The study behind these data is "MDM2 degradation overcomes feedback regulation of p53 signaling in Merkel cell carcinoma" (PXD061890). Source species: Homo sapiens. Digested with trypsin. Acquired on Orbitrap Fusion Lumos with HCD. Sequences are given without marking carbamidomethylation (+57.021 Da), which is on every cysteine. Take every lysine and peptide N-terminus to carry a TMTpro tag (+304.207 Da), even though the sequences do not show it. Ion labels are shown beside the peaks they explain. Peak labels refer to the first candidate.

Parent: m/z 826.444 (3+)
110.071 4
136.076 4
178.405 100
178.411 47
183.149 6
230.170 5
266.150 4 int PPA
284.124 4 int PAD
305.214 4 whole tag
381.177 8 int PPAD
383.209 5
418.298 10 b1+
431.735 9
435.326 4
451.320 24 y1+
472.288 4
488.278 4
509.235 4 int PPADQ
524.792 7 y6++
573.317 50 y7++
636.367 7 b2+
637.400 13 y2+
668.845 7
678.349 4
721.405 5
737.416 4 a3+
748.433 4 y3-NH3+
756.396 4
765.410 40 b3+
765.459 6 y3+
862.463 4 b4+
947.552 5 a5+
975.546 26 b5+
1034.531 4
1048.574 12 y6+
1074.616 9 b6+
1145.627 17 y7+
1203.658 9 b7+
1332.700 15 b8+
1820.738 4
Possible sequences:
1. LW[Dioxidation]EPLVEEPPADQWK	0.90
Mods: dioxidation on W2 | Theoretical neutral mass: 2476.3135 Da | Explained intensity: 57% | Bond coverage: 12 of 14 | From protein: NADH dehydrogenase [ubiquinone] 1 alpha subcomplex subunit 5 (NDUFA5, Q16718) | Residues the ladder does not order: P10-D12